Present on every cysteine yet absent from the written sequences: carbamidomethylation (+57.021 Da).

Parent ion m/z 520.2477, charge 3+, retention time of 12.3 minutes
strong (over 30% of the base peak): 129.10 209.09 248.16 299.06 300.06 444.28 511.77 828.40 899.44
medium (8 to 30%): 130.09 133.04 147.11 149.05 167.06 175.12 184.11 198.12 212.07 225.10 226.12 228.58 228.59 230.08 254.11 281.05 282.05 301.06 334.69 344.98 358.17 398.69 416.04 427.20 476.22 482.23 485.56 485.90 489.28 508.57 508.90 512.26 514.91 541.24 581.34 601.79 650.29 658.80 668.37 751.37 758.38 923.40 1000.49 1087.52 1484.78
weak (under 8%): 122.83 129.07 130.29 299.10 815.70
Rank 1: NKDNSTACSHPVTK, probability 0.99
Modifications: only the fixed ones
Protein match: Zinc finger CCCH domain-containing protein 7A (ZC3H7A, Q8IWR0)
Residues: 587-600
Fragment annotation: 147.11: y1, 248.16: y2, 444.28: y4, 581.34: y5, 668.37: y6, 334.69: y6²⁺, 828.40: y7, 899.44: y8, 1000.49: y9, 1087.52: y10, 658.80: y12²⁺, 482.23: y13³⁺, 358.17: b3, 129.10: y1-H2O, 130.09: y1-NH3, 650.29: y12-NH3²⁺, 226.12: b2-NH3, 541.24: b5-H2O, 133.04: imm C(cam)

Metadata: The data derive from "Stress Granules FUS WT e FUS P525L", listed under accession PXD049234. The analysed material came from Homo sapiens. Peptides were generated by digestion with trypsin. Acquired on Orbitrap Exploris 480 with HCD.